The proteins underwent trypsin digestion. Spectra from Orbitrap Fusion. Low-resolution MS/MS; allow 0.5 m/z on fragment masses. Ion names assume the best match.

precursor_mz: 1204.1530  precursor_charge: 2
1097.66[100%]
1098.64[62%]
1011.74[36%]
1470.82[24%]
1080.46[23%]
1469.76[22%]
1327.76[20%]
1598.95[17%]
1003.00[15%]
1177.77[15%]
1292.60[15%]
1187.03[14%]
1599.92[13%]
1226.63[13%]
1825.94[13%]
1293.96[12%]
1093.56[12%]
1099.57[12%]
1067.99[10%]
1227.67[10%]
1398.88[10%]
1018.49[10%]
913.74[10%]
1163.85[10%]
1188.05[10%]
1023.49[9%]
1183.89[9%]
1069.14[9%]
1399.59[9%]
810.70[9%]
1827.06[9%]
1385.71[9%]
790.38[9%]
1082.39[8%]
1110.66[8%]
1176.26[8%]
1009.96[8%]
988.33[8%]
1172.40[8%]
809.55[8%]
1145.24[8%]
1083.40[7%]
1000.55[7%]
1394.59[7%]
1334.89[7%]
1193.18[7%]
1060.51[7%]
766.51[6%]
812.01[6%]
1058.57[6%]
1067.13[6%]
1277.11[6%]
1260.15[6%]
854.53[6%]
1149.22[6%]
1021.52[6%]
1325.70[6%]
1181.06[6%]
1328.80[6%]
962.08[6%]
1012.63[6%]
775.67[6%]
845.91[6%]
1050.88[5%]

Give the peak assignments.
  790.38 y6
  809.55 b8
  913.74 y16^2
  1000.55 y8
  1011.74 y18^2
  1080.46 b11
  1097.66 y9
  1098.64 y9 iso1
  1226.63 y10
  1227.67 y10 iso1
  1292.60 b13-H2O
  1327.76 y11
  1328.80 y11 iso1
  1398.88 y12
  1469.76 y13
  1470.82 y13 iso1
  1598.95 y14
  1599.92 y14 iso1
  1825.94 y16
  1827.06 y16 iso1

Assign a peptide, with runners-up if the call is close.
VATNPVNLEAATEPPINLYRPK [99%]

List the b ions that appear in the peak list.
b8 and b11.

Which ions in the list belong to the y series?
y6, y8, y9, y10, y11, y12, y13, y14, y16 and y18.

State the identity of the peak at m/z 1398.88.
The ion y12 gives the peak at m/z 1398.88; it corresponds to the last 12 residues (ATEPPINLYRPK), charge 1+.